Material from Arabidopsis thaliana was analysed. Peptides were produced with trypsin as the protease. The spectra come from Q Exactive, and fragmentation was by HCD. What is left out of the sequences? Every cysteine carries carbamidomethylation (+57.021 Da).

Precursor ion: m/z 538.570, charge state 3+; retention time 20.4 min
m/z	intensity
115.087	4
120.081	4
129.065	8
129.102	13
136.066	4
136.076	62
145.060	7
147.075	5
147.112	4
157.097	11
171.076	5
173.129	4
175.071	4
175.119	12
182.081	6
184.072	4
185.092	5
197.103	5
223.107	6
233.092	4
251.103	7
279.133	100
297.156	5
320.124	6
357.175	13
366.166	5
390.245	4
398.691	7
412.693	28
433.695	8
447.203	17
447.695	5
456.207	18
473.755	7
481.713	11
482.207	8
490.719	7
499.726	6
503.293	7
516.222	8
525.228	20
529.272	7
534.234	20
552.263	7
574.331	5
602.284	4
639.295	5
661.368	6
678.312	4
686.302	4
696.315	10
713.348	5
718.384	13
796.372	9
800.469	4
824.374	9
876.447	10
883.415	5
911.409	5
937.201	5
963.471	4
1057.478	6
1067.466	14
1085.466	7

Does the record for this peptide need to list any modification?
No reportable modification.

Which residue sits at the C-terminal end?
Tyrosine, symbol Y.

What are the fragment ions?
182.081 (y1 +Y); 279.133 (y2 +P); 366.166 (y3 +S); 552.263 (b6); 639.295 (b7 +S); 696.315 (b8 +G); 824.374 (b9 +Q); 412.693 (b9²⁺); 911.409 (b10 +S); 456.207 (b10²⁺); 499.726 (b11²⁺ +S); 1085.466 (b12 +S); 197.103 (b2-NH3); 678.312 (b8-H2O); 447.203 (b10-H2O²⁺); 447.695 (b10-NH3²⁺); 490.719 (b11-H2O²⁺); 1067.466 (b12-H2O); 534.234 (b12-H2O²⁺); 883.415 (a10); 1057.478 (a12); 145.060 (internal GS); 147.075 (internal SS-CO); 157.097 (internal SP-CO); 175.071 (internal SS); 185.092 (internal SP); 223.107 (internal SY-CO); 233.092 (internal SY-H2O); 251.103 (internal SY); 136.076 (imm Y)

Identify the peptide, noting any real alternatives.
GRHGSGSGQSSSYSPY
Confidence: 99%

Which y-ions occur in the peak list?
y1, y2 and y3.

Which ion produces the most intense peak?
mz=279.133; ion=y2; description=the last 2 residues (PY), charge 1+

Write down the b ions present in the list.
b6, b7, b8, b9, b10, b11 and b12.

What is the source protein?
Hornerin (HRNR, Q86YZ3, Homo sapiens), residues 1482 to 1497.